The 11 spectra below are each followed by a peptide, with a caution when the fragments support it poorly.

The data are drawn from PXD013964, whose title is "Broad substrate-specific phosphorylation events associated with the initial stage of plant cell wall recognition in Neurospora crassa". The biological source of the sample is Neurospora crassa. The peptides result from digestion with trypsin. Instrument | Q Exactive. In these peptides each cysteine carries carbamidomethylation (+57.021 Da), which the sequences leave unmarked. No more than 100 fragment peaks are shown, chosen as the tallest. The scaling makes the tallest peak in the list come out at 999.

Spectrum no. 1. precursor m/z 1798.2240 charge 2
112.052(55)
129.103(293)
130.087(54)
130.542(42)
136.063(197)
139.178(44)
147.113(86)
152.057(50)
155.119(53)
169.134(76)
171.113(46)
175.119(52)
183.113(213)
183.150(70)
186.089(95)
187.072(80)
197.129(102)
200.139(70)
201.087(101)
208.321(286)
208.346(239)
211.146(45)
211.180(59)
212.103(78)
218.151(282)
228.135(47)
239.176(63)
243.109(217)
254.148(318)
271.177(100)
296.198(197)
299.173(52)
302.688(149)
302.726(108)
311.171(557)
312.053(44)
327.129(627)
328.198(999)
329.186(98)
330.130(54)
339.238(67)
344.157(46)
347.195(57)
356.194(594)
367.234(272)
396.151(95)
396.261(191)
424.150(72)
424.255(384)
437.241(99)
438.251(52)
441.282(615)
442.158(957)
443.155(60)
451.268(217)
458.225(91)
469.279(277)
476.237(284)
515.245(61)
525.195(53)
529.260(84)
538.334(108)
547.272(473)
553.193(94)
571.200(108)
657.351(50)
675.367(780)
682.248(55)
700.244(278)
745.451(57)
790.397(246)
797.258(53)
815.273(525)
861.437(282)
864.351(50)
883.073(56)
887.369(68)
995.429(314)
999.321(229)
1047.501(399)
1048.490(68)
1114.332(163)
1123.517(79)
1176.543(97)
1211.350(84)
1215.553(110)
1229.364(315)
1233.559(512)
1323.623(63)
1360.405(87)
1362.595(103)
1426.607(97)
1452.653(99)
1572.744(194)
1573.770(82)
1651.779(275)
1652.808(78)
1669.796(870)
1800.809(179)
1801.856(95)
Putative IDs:
  LGGAGLPGGDDEEDS[Phospho]DDDMPPLEGEGEADKAEEAK: secure
Mods: phosphorylation on S15 | Elemental formula: C142H220N37O68PS | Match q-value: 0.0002
Ion assignments:
| m/z | ion |
|---|---|
| 129.10 | y1-H2O |
| 130.09 | y1-NH3 |
| 147.11 | y1 |
| 171.11 | b2 |
| 186.09 | int GGA |
| 200.14 | a3 |
| 212.10 | int PGG |
| 218.15 | y2 |
| 228.14 | b3 |
| 243.11 | int GGAG |
| 271.18 | a4 |
| 299.17 | b4 |
| 327.13 | int PGGD |
| 328.20 | a5 |
| 329.19 | y3-H2O |
| 330.13 | int AEE |
| 347.20 | y3 |
| 356.19 | b5 |
| 437.24 | int PPLE |
| 441.28 | a6 |
| 442.16 | int PGGDD |
| 451.27 | b6-H2O |
| 458.23 | y4-H2O |
| 469.28 | b6 |
| 476.24 | y4 |
| 529.26 | y5-H2O |
| 547.27 | y5 |
| 571.20 | int PGGDDE |
| 657.35 | y6-H2O |
| 675.37 | y6 |
| 790.40 | y7 |
| 861.44 | y8 |
| 1047.50 | y10 |
| 1176.54 | y11 |
| 1215.55 | y12-H2O |
| 1233.56 | y12 |
| 1362.60 | y13 |
| 1572.74 | y15 |
| 1651.78 | y16-H2O |
| 1669.80 | y16 |

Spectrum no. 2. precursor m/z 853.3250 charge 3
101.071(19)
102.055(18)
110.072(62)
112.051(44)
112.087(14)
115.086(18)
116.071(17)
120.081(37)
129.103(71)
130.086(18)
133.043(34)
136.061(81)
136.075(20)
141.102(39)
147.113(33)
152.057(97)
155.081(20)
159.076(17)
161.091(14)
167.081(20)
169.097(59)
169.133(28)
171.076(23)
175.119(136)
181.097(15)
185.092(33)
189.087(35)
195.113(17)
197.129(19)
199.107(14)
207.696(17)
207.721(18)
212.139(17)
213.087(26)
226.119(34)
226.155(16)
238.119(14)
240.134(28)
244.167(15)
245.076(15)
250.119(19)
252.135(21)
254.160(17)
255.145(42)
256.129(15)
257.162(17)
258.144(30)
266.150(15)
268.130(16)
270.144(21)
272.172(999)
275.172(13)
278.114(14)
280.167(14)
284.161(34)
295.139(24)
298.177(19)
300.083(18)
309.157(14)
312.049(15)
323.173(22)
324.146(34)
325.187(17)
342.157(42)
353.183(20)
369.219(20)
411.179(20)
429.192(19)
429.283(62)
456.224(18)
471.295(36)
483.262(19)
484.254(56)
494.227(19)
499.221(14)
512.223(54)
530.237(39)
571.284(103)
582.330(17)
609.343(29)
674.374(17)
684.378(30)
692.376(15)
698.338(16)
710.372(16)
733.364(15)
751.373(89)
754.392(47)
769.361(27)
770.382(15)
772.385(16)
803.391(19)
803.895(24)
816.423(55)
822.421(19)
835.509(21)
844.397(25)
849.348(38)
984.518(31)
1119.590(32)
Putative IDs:
  GFHSTPAASGDEDS[Phospho]DCCLSPDPR: favoured
  GFHSTPAAS[Phospho]GDEDSDCCLSPDPR: outside chance
These differ only in where the modification sits.
Ion assignments (top candidate):
| m/z | ion |
|---|---|
| 102.06 | imm E |
| 110.07 | imm H |
| 112.09 | imm R-NH3 |
| 120.08 | imm F |
| 133.04 | imm C(cam) |
| 141.10 | int PA-CO |
| 159.08 | int AS |
| 161.09 | int ST-CO |
| 167.08 | int SP-H2O |
| 169.10 | int PA |
| 171.08 | int ST-H2O |
| 175.12 | y1 |
| 181.10 | int TP-H2O |
| 185.09 | int SP |
| 189.09 | int ST |
| 199.11 | int TP |
| 213.09 | int PD |
| 240.13 | int PAA |
| 245.08 | int DE |
| 252.14 | int TPA-H2O |
| 254.16 | y2-H2O |
| 255.15 | y2-NH3 |
| 270.14 | int TPA |
| 272.17 | y2 |
| 280.17 | int LSP-H2O |
| 298.18 | int LSP |
| 324.15 | b3-H2O |
| 342.16 | b3 |
| 411.18 | b4-H2O |
| 429.19 | b4 |
| 484.25 | y4 |
| 512.22 | b5-H2O |
| 530.24 | b5 |
| 571.28 | y5 |
| 684.38 | y6 |
| 698.34 | b7 |
| 769.36 | b8 |
| 844.40 | y7 |

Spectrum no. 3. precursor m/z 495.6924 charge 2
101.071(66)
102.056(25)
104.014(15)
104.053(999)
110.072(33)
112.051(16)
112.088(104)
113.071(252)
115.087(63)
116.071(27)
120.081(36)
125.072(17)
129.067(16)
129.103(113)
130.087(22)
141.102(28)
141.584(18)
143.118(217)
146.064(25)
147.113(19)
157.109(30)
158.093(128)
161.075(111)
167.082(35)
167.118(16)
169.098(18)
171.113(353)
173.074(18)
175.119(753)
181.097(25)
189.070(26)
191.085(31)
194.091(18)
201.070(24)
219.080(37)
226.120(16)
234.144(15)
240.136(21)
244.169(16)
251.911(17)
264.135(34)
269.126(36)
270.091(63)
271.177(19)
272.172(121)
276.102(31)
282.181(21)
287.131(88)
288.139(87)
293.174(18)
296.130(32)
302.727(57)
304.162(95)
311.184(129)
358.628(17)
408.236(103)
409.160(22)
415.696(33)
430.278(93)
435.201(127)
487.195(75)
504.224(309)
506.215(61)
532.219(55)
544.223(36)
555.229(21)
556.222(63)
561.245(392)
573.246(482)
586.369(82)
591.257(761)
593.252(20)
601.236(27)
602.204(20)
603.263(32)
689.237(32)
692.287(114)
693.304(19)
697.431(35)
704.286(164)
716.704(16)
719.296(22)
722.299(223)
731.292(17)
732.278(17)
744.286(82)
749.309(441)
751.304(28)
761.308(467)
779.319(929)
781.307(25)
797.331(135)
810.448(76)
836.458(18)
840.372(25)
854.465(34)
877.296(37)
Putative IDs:
  LGMSS[Phospho]MER: secure
Mods: phosphorylation on S5 | Elemental formula: C35H64N11O16PS2 | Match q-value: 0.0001
Ion assignments:
| m/z | ion |
|---|---|
| 102.06 | imm E |
| 104.05 | imm M |
| 112.09 | imm R-NH3 |
| 143.12 | a2 |
| 157.11 | y1-H2O |
| 158.09 | y1-NH3 |
| 161.08 | int GM-CO |
| 171.11 | b2 |
| 175.12 | y1 |
| 189.07 | int GM |
| 191.09 | int MS-CO |
| 201.07 | int MS-H2O |
| 219.08 | int MS |
| 276.10 | int GMS |
| 296.13 | y5-H3PO4^2+ |
| 304.16 | y2 |
| 435.20 | y3 |
| 504.22 | y4-H3PO4 |
| 591.26 | y5-H3PO4 |
| 602.20 | y4 |
| 689.24 | y5 |
| 722.30 | y6-H3PO4 |
| 779.32 | y7-H3PO4 |
| 877.30 | y7 |

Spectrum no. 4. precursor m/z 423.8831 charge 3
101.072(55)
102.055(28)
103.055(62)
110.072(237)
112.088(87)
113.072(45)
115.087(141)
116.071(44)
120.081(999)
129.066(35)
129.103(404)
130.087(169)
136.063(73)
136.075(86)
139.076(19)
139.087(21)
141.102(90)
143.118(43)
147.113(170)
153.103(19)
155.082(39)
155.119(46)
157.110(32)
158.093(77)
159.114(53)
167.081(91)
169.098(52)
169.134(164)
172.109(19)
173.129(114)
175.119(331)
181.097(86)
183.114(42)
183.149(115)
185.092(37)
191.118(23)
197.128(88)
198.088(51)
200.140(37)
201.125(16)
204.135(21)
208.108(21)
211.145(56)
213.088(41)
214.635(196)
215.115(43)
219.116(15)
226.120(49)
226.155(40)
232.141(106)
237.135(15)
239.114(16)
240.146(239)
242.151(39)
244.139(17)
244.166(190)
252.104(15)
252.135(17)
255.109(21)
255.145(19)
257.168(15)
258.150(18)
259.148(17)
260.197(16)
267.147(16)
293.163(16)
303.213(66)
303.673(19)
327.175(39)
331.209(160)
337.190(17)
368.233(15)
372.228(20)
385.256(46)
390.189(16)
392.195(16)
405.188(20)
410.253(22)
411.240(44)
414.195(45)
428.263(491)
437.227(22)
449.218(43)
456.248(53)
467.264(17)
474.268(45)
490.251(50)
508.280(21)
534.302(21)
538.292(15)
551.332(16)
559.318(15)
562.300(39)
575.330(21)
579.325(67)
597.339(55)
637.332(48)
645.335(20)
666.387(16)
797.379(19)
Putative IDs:
  SS[Phospho]KAGLAFPVGR: uncertain
  S[Phospho]SKAGLAFPVGR: outside chance
These differ only in where the modification sits.
Ion assignments (top candidate):
| m/z | ion |
|---|---|
| 112.09 | imm R-NH3 |
| 120.08 | imm F |
| 157.11 | y1-H2O |
| 158.09 | y1-NH3 |
| 175.12 | y1 |
| 214.64 | y4^2+ |
| 215.12 | y2-NH3 |
| 232.14 | y2 |
| 242.15 | int AGL |
| 331.21 | y3 |
| 410.25 | y4-H2O |
| 411.24 | y4-NH3 |
| 428.26 | y4 |
| 575.33 | y5 |
| 597.34 | b7-H3PO4 |

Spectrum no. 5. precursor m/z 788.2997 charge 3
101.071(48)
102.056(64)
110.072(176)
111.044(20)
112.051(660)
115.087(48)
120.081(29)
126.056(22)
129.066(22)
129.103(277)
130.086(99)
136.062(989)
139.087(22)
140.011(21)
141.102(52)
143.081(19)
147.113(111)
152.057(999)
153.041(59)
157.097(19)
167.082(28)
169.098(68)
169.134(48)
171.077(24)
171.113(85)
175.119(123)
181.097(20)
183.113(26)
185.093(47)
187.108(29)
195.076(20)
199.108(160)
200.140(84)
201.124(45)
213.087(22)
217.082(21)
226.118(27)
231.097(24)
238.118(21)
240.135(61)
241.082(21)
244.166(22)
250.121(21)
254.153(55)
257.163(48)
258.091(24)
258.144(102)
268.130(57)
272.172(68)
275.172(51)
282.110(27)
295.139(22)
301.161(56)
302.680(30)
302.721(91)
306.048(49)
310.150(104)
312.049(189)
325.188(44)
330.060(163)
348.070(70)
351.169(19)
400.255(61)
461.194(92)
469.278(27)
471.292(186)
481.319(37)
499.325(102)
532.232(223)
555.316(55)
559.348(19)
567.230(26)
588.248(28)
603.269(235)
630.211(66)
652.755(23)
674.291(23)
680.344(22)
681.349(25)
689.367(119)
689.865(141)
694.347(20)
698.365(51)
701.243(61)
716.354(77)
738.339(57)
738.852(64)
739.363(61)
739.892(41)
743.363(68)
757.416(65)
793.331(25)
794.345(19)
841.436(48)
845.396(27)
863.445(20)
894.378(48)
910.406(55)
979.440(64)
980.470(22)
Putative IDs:
  TAHPCPETES[Phospho]TEELAACGS[Phospho]R: uncertain
  TAHPCPETEST[Phospho]EELAACGS[Phospho]R: outside chance
These differ only in where the modification sits.
Ion assignments (top candidate):
| m/z | ion |
|---|---|
| 102.06 | imm E |
| 110.07 | imm H |
| 175.12 | y1 |
| 231.10 | y4-H3PO4^2+ |
| 301.16 | y3-H3PO4 |
| 310.15 | b3 |
| 461.19 | y4-H3PO4 |
| 532.23 | y5-H3PO4 |
| 567.23 | b5 |
| 603.27 | y6-H3PO4 |
| 630.21 | y5 |
| 701.24 | y6 |
| 716.35 | y7-H3PO4 |
| 793.33 | b7 |
| 845.40 | y8-H3PO4 |
| 894.38 | b8 |

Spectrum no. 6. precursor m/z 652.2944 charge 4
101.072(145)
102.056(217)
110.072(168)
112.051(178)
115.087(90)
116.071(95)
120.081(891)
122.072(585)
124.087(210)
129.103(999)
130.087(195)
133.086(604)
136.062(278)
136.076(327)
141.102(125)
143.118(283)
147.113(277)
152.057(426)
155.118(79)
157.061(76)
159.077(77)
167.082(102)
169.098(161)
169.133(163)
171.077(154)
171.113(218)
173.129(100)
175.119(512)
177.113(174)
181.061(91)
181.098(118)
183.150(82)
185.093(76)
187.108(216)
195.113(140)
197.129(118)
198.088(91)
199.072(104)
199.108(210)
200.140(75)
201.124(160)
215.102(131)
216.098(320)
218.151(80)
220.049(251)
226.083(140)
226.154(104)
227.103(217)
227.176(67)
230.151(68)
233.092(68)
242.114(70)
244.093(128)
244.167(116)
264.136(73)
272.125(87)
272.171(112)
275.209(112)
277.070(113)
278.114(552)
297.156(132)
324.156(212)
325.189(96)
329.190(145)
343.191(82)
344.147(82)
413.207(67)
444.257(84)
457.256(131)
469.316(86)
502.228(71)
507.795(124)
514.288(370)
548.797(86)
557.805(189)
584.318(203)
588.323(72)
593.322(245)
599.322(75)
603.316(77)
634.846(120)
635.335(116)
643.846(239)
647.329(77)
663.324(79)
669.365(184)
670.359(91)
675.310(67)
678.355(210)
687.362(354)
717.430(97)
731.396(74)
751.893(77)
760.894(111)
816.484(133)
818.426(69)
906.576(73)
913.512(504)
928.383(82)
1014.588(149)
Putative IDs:
  NENTQS[Phospho]RDDEPPEPTVDEVVKK: uncertain
  NENT[Phospho]QSRDDEPPEPTVDEVVKK: uncertain
These differ only in where the modification sits.
Ion assignments (top candidate):
| m/z | ion |
|---|---|
| 101.07 | imm Q |
| 102.06 | imm E |
| 129.10 | y1-H2O |
| 130.09 | y1-NH3 |
| 147.11 | y1 |
| 216.10 | a2 |
| 226.08 | b2-H2O |
| 244.09 | b2 |
| 275.21 | y2 |
| 507.80 | y9^2+ |
| 669.37 | y12^2+ |
| 816.48 | y7 |
| 1014.59 | y9 |

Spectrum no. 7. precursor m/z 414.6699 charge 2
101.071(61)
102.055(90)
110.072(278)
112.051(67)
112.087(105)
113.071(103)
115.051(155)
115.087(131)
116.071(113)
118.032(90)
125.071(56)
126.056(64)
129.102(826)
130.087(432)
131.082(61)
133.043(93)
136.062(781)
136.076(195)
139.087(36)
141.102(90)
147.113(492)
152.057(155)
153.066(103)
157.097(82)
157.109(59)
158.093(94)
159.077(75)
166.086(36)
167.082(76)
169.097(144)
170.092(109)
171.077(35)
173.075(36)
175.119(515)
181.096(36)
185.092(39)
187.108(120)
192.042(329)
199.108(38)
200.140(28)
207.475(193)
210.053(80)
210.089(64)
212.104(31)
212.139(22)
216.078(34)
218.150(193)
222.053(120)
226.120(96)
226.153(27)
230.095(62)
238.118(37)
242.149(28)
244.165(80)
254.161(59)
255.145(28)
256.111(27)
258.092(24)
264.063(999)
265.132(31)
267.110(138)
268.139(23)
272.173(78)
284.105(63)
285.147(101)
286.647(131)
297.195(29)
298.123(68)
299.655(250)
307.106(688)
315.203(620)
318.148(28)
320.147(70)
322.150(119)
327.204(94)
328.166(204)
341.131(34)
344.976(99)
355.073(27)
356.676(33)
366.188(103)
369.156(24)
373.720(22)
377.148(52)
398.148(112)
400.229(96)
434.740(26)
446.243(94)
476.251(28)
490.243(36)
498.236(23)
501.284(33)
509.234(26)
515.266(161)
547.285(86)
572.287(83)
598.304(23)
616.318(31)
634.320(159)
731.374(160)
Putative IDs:
  GGTS[Phospho]MPAK: favoured
  GGT[Phospho]SMPAK: outside chance
These differ only in where the modification sits.
Ion assignments (top candidate):
| m/z | ion |
|---|---|
| 115.05 | b2 |
| 129.10 | y1-H2O |
| 130.09 | y1-NH3 |
| 147.11 | y1 |
| 200.14 | y2-H2O |
| 218.15 | y2 |
| 297.20 | y3-H2O |
| 298.12 | y5-H2O^2+ |
| 315.20 | y3 |
| 446.24 | y4 |
| 515.27 | y5-H3PO4 |
| 616.32 | y6-H3PO4 |

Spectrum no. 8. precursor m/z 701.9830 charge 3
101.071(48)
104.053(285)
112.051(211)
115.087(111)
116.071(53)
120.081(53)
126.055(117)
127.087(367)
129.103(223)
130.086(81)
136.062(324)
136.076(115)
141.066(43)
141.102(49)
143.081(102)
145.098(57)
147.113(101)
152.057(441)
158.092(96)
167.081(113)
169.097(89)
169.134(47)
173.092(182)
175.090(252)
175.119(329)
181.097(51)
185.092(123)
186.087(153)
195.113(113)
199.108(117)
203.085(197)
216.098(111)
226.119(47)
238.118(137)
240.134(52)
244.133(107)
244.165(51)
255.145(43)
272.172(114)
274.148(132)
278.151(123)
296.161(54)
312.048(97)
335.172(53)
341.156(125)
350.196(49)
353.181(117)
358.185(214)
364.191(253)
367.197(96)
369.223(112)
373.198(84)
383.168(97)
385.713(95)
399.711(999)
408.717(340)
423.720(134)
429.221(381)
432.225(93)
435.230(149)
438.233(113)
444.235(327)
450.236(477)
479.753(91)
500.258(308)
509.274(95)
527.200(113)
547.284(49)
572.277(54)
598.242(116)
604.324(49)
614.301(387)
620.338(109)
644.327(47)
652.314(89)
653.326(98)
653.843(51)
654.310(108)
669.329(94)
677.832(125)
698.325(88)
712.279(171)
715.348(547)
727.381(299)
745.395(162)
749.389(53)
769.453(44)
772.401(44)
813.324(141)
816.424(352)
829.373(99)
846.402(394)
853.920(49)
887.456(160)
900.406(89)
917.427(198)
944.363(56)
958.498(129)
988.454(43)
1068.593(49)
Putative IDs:
  AMPPPSAPPTAAAMTNAANS[Phospho]R: secure
Mods: phosphorylation on S20 | Elemental formula: C84H139N26O31PS2 | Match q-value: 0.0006
Ion assignments:
| m/z | ion |
|---|---|
| 104.05 | imm M |
| 158.09 | y1-NH3 |
| 175.09 | a2 |
| 175.12 | y1 |
| 203.09 | b2 |
| 278.15 | int PPT-H2O |
| 296.16 | int PPT |
| 353.18 | int PPSA |
| 358.19 | y3-H3PO4 |
| 367.20 | int APPT |
| 429.22 | y4-H3PO4 |
| 438.23 | int PPTAA |
| 450.24 | int PPPSA |
| 500.26 | y5-H3PO4 |
| 509.27 | int PPTAAA |
| 527.20 | y4 |
| 547.28 | int PPPSAP |
| 598.24 | y5 |
| 614.30 | y6-H3PO4 |
| 652.31 | b7 |
| 669.33 | precursor-H3PO4^3+ |
| 677.83 | y14-H3PO4^2+ |
| 712.28 | y6 |
| 715.35 | y7-H3PO4 |
| 813.32 | y7 |
| 853.92 | y18-H3PO4^2+ |
| 917.43 | y9-H3PO4 |
| 944.36 | y8 |
| 988.45 | y10-H3PO4 |

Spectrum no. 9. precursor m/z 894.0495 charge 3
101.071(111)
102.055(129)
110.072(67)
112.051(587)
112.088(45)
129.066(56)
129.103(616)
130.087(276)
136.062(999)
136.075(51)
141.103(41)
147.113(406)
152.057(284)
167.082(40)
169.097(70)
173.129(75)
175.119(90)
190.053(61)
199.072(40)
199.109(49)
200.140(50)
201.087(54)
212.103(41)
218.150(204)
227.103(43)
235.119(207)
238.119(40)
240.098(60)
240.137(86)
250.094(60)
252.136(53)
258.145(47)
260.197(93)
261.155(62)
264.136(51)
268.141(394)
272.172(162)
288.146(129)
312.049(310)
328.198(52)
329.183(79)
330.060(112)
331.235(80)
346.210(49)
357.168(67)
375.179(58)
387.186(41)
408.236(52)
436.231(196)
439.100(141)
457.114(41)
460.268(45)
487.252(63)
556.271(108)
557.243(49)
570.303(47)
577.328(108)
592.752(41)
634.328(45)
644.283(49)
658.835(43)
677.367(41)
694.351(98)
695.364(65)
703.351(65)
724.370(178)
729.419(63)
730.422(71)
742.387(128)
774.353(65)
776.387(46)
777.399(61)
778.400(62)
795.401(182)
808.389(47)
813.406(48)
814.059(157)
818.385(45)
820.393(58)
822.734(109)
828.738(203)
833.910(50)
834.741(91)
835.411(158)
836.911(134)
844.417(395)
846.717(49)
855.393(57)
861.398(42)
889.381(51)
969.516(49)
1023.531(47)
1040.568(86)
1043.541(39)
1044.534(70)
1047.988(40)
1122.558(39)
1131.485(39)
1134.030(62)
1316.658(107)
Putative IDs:
  [Gln->pyro-Glu]-QRPAPTS[Phospho]DDS[Phospho]EAEIAARPNANQAK: probable
  [Gln->pyro-Glu]-QRPAPT[Phospho]SDDS[Phospho]EAEIAARPNANQAK: outside chance
These differ only in where the modification sits.
Mods: cyclisation to pyroglutamate on the N-terminus, phosphorylation on S7 and phosphorylation on S10 | Elemental formula: C103H168N34O46P2 | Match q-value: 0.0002
Ion assignments (top candidate):
| m/z | ion |
|---|---|
| 101.07 | imm Q |
| 102.06 | imm E |
| 112.09 | imm R-NH3 |
| 129.10 | y1-H2O |
| 130.09 | y1-NH3 |
| 147.11 | y1 |
| 200.14 | y2-H2O |
| 218.15 | y2 |
| 268.14 | b2 |
| 328.20 | y3-H2O |
| 329.18 | y3-NH3 |
| 346.21 | y3 |
| 408.24 | a4 |
| 436.23 | b4 |
| 577.33 | y11^2+ |
| 634.33 | b6 |
| 677.37 | y13^2+ |
| 703.35 | b7-H3PO4 |
| 742.39 | y7 |
| 818.39 | b8-H3PO4 |
| 833.91 | y16-H3PO4^2+ |
| 861.40 | precursor-H3PO4^3+ |
| 969.52 | y9 |
| 1023.53 | y10-NH3 |
| 1040.57 | y10 |

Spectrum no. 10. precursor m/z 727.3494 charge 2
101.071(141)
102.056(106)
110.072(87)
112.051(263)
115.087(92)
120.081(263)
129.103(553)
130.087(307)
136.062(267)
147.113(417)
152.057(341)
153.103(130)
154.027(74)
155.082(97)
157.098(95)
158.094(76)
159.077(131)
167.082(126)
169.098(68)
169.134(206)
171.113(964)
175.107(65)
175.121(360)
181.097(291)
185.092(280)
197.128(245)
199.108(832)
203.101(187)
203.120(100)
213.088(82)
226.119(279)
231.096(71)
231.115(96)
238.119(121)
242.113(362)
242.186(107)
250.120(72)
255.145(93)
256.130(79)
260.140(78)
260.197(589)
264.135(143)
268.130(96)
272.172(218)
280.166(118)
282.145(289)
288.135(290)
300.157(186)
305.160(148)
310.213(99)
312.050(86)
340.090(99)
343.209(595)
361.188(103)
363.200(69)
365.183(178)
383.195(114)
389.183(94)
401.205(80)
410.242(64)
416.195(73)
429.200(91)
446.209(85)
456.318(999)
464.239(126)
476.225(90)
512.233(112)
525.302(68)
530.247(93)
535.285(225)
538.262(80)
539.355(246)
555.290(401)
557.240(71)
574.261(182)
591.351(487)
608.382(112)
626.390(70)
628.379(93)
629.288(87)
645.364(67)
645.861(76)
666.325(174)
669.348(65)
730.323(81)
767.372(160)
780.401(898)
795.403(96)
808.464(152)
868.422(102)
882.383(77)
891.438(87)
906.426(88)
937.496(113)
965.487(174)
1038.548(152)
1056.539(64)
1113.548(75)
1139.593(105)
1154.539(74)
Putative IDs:
  TPTTEEAST[Phospho]PVLK: probable
  TPTTEEAS[Phospho]TPVLK: outside chance
These differ only in where the modification sits.
Mods: phosphorylation on T9 | Elemental formula: C59H101N14O26P
Ion assignments (top candidate):
| m/z | ion |
|---|---|
| 102.06 | imm E |
| 129.10 | y1-H2O |
| 130.09 | y1-NH3 |
| 147.11 | y1 |
| 171.11 | a2 |
| 181.10 | b2-H2O |
| 199.11 | b2 |
| 242.19 | y2-H2O |
| 260.20 | y2 |
| 282.15 | b3-H2O |
| 300.16 | b3 |
| 310.21 | int PVL |
| 340.09 | int AST[Phospho] |
| 383.20 | b4-H2O |
| 401.21 | b4 |
| 429.20 | int PTTE |
| 456.32 | y4 |
| 512.23 | b5-H2O |
| 530.25 | b5 |
| 539.36 | y5-H3PO4 |
| 626.39 | y6-H3PO4 |
| 730.32 | b7 |
| 795.40 | y7 |
| 906.43 | y8-H2O |
| 1154.54 | y10 |

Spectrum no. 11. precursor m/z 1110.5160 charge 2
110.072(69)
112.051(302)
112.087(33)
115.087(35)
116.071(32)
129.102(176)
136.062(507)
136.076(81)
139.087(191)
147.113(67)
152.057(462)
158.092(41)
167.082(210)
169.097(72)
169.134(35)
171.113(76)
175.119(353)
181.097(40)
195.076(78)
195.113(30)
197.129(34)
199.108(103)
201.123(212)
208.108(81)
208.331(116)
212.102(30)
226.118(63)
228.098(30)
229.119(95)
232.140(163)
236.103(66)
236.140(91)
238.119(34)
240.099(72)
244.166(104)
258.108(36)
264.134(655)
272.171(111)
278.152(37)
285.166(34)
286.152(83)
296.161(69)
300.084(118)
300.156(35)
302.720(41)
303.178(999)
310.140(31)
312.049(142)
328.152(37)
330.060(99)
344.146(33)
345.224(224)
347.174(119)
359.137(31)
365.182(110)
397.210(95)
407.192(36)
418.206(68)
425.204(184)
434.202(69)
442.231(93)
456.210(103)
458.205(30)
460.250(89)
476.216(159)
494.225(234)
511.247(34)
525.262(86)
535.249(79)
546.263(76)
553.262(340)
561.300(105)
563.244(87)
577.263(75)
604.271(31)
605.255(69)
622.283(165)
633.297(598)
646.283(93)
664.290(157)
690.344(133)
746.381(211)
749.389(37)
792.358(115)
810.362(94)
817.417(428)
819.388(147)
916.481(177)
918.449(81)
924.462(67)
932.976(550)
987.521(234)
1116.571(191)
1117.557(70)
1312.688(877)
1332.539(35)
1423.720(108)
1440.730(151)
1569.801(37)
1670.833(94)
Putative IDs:
  TSS[Phospho]PPTEQPVEAVAISQDQR: uncertain
  T[Phospho]SSPPTEQPVEAVAISQDQR: outside chance
  TS[Phospho]SPPTEQPVEAVAISQDQR: outside chance
These differ only in where the modification sits.
Ion assignments (top candidate):
| m/z | ion |
|---|---|
| 112.09 | imm R-NH3 |
| 158.09 | y1-NH3 |
| 169.13 | int PV-CO |
| 171.11 | int AV |
| 175.12 | y1 |
| 181.10 | int PT-H2O |
| 195.11 | int PP |
| 197.13 | int PV |
| 199.11 | int PT |
| 201.12 | int IS |
| 226.12 | int QP |
| 229.12 | int VE |
| 258.11 | b3-H3PO4 |
| 278.15 | int PPT-H2O |
| 285.17 | y2-H2O |
| 286.15 | y2-NH3 |
| 296.16 | int PPT |
| 300.16 | int VEA |
| 303.18 | y2 |
| 310.14 | int PTE-H2O |
| 328.15 | int PTE |
| 397.21 | int PVEA |
| 418.21 | y3 |
| 425.20 | int PPTE |
| 456.21 | int PTEQ |
| 546.26 | y4 |
| 553.26 | b6-H3PO4 |
| 633.30 | y5 |
| 746.38 | y6 |
| 810.36 | b8-H3PO4 |
| 817.42 | y7 |
| 916.48 | y8 |
| 924.46 | y17-NH3^2+ |
| 932.98 | y17^2+ |
| 987.52 | y9 |
| 1116.57 | y10 |
| 1312.69 | y12 |
| 1423.72 | y13-NH3 |
| 1569.80 | y14 |
| 1670.83 | y15 |